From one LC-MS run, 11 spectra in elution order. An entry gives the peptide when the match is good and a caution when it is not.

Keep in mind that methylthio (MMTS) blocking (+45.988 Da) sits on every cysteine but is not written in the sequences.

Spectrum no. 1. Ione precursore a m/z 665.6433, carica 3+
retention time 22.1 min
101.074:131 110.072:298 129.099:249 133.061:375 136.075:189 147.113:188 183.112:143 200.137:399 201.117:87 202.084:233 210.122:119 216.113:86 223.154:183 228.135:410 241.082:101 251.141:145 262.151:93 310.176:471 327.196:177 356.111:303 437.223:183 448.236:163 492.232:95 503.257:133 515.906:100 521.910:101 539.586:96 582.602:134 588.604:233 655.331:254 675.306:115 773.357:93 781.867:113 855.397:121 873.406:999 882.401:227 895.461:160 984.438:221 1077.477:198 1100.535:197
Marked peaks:
133.061 y1+ +N
202.084 b2+ +SN
882.401 b17++
773.357 b15-H2O++
873.406 b17-H2O++
110.072 immonium H
Best hit: SNNTSKPSHSVDAHTAEVN
Confidence in the match: 0.55
Neutral mass: 1993.908 Da

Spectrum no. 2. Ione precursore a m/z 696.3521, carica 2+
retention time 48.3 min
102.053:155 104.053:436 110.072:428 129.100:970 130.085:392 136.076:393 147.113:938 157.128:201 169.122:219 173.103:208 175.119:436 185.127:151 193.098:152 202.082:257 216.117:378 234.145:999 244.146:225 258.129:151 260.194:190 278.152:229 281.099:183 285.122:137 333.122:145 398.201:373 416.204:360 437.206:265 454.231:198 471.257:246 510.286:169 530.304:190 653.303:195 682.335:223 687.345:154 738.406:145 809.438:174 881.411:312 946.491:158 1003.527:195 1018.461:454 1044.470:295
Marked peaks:
147.113 y1+ +K
234.145 y2+ +S
510.286 y4+ +YI
738.406 y6+ +LD
809.438 y7+ +A
946.491 y8+ +H
1003.527 y9+ +G
653.303 b7+
881.411 b9+ +LD
1044.470 b10+ +Y
130.085 y1-NH3+
687.345 parent-NH3++
185.127 internal-AL
110.072 immonium H
136.076 immonium Y
Best hit: ATNTGHALDYISK isolated at M+1
Confidence in the match: 0.99
Formula: C60H95N17O21
Bonds covered: 8 of 12
Protein's organism: Gallus gallus
Neutral mass: 1390.690 Da (M+1 peak)

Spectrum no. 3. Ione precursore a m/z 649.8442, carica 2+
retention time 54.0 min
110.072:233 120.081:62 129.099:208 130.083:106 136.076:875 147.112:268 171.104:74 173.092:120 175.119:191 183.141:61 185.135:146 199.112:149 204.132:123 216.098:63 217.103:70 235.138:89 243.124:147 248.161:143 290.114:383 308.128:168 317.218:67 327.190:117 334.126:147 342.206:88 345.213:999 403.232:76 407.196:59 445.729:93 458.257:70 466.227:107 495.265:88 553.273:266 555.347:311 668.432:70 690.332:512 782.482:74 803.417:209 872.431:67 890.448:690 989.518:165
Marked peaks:
147.112 y1+ +K
248.161 y2+ +T
345.213 y3+ +P
555.347 y5+ +PI
668.432 y6+ +I
782.482 y7+ +N
Best hit: GDTNQNIPIPTK isolated at M+1
Confidence in the match: 0.99
Formula: C55H92N16O20
Bonds covered: 6 of 11
Protein's organism: Gallus gallus
Neutral mass: 1297.674 Da (M+1 peak)

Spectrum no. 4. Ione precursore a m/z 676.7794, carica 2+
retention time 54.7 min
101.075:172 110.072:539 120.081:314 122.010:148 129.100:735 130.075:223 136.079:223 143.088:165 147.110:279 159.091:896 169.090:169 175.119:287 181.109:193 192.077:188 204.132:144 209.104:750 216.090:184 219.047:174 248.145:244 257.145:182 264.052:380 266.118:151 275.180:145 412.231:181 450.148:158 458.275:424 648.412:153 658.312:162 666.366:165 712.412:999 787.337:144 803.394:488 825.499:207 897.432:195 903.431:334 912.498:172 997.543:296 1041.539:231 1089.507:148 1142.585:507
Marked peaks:
147.110 y1+ +K
412.231 y3+ +HQ
903.431 y7+
1089.507 y8+ +W
264.052 b2+ +CN
787.337 y6-NH3+
122.010 a1+
110.072 immonium H
159.091 immonium W
Best hit: CNWVNDYHQK
Confidence in the match: 0.60
Neutral mass: 1351.544 Da

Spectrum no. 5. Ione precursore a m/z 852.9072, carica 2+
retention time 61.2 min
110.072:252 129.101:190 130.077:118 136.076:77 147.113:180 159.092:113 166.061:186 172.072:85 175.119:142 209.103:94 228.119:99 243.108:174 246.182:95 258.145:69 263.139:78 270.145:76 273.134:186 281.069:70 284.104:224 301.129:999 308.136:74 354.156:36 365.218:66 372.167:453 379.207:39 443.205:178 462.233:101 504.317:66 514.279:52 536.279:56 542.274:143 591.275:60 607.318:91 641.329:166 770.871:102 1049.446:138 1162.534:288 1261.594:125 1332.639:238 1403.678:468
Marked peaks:
147.113 y1+ +K
462.233 y3+ +WE
591.275 y4+ +E
1049.446 y8+
1162.534 y9+ +L
1261.594 y10+ +V
1332.639 y11+ +A
1403.678 y12+ +A
770.871 y13++ +H
301.129 b2+ +YH
372.167 b3+ +A
443.205 b4+ +A
542.274 b5+ +V
129.101 y1-H2O+
258.145 y2-H2O+
354.156 b3-H2O+
273.134 a2+
514.279 a5+
209.103 internal-HA
379.207 internal-HAAV
110.072 immonium H
136.076 immonium Y
159.092 immonium W
Best hit: YHAAVLTNNEEWEK isolated at M+1
Confidence in the match: 0.99
Formula: C76H110N20O25
Bonds covered: 9 of 13
Protein's organism: Gallus gallus
Neutral mass: 1703.800 Da (M+1 peak)

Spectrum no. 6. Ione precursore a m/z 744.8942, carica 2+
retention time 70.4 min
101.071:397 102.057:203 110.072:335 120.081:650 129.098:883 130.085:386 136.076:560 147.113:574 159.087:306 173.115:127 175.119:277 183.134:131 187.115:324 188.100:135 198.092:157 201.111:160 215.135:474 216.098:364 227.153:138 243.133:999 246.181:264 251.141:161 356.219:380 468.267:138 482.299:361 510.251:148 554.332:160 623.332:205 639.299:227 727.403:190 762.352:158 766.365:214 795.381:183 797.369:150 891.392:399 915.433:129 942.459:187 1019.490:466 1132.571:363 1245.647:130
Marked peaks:
147.113 y1+ +K
246.181 y2+ +V
762.352 y6+
891.392 y7+ +E
1019.490 y8+ +K
510.251 y8++
1132.571 y9+ +L
1245.647 y10+ +I
623.332 y10++
243.133 b2+ +LE
356.219 b3+ +I
130.085 y1-NH3+
215.135 a2+
Best hit: LEILKEEEEEVK isolated at M+1
Confidence in the match: 0.99
Formula: C65H110N14O25
Bonds covered: 7 of 11
Protein's organism: Gallus gallus
Neutral mass: 1487.774 Da (M+1 peak)

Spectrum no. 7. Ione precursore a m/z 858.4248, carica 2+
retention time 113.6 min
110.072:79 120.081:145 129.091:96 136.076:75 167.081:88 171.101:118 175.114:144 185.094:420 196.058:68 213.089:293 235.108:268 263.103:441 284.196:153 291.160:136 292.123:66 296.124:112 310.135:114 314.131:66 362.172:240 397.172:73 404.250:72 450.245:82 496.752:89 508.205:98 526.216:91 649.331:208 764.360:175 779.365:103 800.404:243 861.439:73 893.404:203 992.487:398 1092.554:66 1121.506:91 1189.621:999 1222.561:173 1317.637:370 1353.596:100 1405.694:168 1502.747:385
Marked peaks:
450.245 y3+ +FQR
779.365 y6+ +EAE
1092.554 y9+ +SLL
1189.621 y10+ +P
1405.694 y12+ +SE
1502.747 y13+ +P
800.404 y14++ +P
213.089 b2+ +DP
310.135 b3+ +P
397.172 b4+ +S
526.216 b5+ +E
508.205 b5-H2O+
185.094 a2+
120.081 immonium F
Best hit: DPPSEPSLLEAEFQR isolated at M+1
Confidence in the match: 0.90
Formula: C75H115N19O27
Bonds covered: 8 of 14
Protein's organism: Gallus gallus
Neutral mass: 1714.835 Da (M+1 peak)

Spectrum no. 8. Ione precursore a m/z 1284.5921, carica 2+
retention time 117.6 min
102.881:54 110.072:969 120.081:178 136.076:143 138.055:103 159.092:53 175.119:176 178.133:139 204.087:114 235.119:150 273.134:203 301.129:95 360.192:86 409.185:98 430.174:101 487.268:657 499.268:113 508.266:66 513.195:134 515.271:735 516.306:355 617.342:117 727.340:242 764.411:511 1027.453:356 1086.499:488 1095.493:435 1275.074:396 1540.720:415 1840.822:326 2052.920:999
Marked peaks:
175.119 y1+ +R
617.342 y5+
764.411 y6+ +F
1540.720 y13+
1840.822 y16+ +GQD
2052.920 y18+ +PD
1095.493 y19++ +H
515.271 b4+
727.340 b6+ +PD
1027.453 b9+ +GQD
499.268 y4-NH3+
1086.499 y19-H2O++
360.192 b3-H2O+
487.268 a4+
1275.074 parent-H2O++
235.119 internal-HP
273.134 internal-YH-CO
301.129 internal-YH
513.195 internal-PDGQD
110.072 immonium H
120.081 immonium F
136.076 immonium Y
Best hit: ITYHPDGQDGQAYEIDFTPPFR isolated at M+1
Confidence in the match: 0.90
Formula: C117H163N29O37
Bonds covered: 7 of 21
Neutral mass: 2567.170 Da (M+1 peak)

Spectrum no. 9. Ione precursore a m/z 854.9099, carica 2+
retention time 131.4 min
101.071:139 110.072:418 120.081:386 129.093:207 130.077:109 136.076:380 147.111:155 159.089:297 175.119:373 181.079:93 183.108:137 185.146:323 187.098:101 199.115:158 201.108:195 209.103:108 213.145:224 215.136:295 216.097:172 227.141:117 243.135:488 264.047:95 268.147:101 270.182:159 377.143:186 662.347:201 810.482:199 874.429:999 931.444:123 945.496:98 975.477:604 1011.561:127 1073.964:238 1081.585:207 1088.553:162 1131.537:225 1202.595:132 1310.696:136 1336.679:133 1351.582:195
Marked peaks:
175.119 y1+ +R
662.347 y6+
874.429 y8+ +PD
975.477 y9+ +T
1088.553 y10+ +L
1202.595 y11+ +N
1351.582 y12+ +C
243.135 b2+ +LE
215.136 a2+
Best hit: LEICNLTPDTLASDR isolated at M+2
Confidence in the match: 0.99
Formula: C70H119N19O26S2
Bonds covered: 8 of 14
Protein's organism: Gallus gallus
Neutral mass: 1707.805 Da (M+2 peak)

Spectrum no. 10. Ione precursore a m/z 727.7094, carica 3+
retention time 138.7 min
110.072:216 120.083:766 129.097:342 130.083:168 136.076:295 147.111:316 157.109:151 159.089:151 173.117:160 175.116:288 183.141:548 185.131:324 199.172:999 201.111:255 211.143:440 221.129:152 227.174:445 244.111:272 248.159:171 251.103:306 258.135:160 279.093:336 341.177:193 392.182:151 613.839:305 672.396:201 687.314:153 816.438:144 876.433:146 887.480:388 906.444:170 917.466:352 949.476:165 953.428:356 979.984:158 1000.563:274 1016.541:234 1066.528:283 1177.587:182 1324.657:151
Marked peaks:
147.111 y1+ +K
248.159 y2+ +T
949.476 y8+
1177.587 y10+ +DI
1324.657 y11+ +F
876.433 y16++
227.174 b2+ +LL
130.083 y1-NH3+
341.177 internal-KPD
Best hit: LLNSGGALEFDICKPDIVTK isolated at M+2
Confidence in the match: 0.85
Close rivals: LLN[+0.9840]SGGALEFDICKPDIVTK isolated at M+1 (prob. 0.05)
Formula: C96H159N23O30S2
Bonds covered: 7 of 19
Neutral mass: 2180.106 Da (M+2 peak)

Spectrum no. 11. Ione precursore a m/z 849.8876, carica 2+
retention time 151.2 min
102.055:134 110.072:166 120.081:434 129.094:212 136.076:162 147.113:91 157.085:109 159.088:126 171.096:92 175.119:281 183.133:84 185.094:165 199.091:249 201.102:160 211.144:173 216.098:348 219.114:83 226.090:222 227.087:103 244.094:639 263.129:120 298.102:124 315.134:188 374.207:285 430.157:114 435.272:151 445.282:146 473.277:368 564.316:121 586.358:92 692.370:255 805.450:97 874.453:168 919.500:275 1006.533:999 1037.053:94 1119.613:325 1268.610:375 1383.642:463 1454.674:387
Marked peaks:
175.119 y1+ +R
435.272 y3+ +FL
564.316 y4+ +E
692.370 y5+ +Q
805.450 y6+ +I
919.500 y7+ +N
1006.533 y8+ +S
1119.613 y9+ +I
1268.610 y10+ +C
1383.642 y11+ +D
1454.674 y12+ +A
244.094 b2+ +NE
315.134 b3+ +A
430.157 b4+ +D
298.102 b3-NH3+
216.098 a2+
102.055 immonium E
120.081 immonium F
Best hit: NEADCISNIQEFLR isolated at M+1
Confidence in the match: 0.99
Formula: C70H112N20O25S2
Bonds covered: 11 of 13
Protein's organism: Gallus gallus
Neutral mass: 1697.761 Da (M+1 peak)

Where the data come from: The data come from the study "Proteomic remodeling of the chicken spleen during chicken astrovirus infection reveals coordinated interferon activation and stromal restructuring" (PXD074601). The sample is from Gallus gallus. Recorded for this sample: strain: specific-pathogen-free White Leghorn; material: spleen; time: 4 days post-infection. The digesting enzyme was trypsin. Run on Q Exactive.